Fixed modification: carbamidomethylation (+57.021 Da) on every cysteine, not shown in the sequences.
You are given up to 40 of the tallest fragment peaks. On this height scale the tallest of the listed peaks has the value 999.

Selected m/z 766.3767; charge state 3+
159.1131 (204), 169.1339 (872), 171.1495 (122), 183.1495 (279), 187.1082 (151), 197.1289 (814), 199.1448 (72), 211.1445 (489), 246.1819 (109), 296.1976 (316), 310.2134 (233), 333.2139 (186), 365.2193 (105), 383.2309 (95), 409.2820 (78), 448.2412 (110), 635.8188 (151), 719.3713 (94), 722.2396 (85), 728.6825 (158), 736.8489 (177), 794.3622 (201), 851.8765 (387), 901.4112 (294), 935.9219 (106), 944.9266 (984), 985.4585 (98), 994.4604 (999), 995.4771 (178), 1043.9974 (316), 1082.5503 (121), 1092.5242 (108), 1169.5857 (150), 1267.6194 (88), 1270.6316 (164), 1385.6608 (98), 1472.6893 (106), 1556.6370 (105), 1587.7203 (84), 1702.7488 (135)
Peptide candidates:
  IPVVSVDDSDTSSYIRDDSVK (firm, 99%)
Mods: none | Molecular formula: C97H157N25O39 | Calculated mass: 2296.1071 Da | Precursor error: +0.5 ppm | Share of listed intensity explained: 94% | Cleavages seen: 16 of 20 | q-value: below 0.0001
Fragment matches: 159.11 = int. VS-CO, 169.13 = int. PV-CO, 171.15 = int. VV-CO, 183.15 = a2+, 187.11 = int. VS, 197.13 = int. PV, 199.14 = int. VV, 211.14 = b2+, 246.18 = y2+, 296.20 = int. PVV, 310.21 = b3+, 333.21 = y3+, 383.23 = int. PVVS, 409.28 = b4+, 448.24 = y4+, 635.82 = y11++, 719.37 = y6+, 728.68 = y20+++, 736.85 = y13++, 794.36 = y14++, 851.88 = y15++, 901.41 = y16++, 935.92 = y17-H2O++, 944.93 = y17++, 985.46 = y18-H2O++, 994.46 = y18++, 1044.00 = y19++, 1082.55 = y9+, 1092.52 = y20++, 1169.59 = y10+, 1270.63 = y11+, 1385.66 = y12+, 1472.69 = y13+, 1587.72 = y14+, 1702.75 = y15+

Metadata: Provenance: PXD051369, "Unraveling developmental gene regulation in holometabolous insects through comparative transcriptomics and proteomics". The sample originates from Bombyx mori. The sample: material: whole animal; time: pupa, day 3 post-pupation; stage: pupa. The digest was prepared with trypsin. Fragment spectra were generated by HCD and measured on Orbitrap Exploris 480.